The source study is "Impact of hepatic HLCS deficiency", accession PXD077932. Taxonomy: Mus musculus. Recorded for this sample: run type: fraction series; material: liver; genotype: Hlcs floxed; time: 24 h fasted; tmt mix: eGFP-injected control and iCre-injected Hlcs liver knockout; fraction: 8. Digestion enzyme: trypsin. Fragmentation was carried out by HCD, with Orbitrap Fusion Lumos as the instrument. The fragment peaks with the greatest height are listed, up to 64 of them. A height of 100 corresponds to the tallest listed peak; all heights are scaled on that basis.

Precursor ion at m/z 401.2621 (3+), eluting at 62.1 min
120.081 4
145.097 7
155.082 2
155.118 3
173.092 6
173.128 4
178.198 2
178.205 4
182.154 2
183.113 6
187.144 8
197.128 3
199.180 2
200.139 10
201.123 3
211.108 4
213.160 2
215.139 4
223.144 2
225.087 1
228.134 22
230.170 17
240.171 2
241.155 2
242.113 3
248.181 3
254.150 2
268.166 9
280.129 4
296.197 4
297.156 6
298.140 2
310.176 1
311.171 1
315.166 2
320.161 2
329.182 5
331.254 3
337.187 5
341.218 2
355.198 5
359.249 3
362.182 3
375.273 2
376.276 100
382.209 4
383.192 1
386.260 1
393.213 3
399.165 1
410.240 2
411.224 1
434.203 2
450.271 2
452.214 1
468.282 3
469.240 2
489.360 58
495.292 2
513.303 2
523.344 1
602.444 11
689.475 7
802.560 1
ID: ATLNLSLLK[TMT6plex], confident
Modifications: a TMT 6/10/11-plex tag on K9
Calculated mass: 1200.7645 Da
Error: +0.0 ppm
Matched intensity: 78%
Cleavages seen: 6 of 8
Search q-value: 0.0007
Protein match: Thiosulfate sulfurtransferase (Tst, P52196)
Measured neutral mass: 1200.764 Da
Stretches of unproven order: A1-T2, L3-N4
Identified fragments:
ion	m/z
y1	376.276
y2	489.360
y3	602.444
y4	689.475
y5	802.560
b2	173.092
b5	513.303
y1-NH3	359.249
b2-H2O	155.082
b3-H2O	268.166
b4-H2O	382.209
b4-NH3	383.192
b5-H2O	495.292
a2	145.097
internal LS-CO	173.128
internal LS-H2O	183.113
internal TL-CO	187.144
internal TL-H2O	197.128
internal LN-CO	200.139
internal LS	201.123
internal TL	215.139
internal LN	228.134
internal NLS-H2O	297.156
internal TLN-H2O	311.171
internal NLS	315.166
internal TLN	329.182
internal LNL	341.218
tag ion	230.170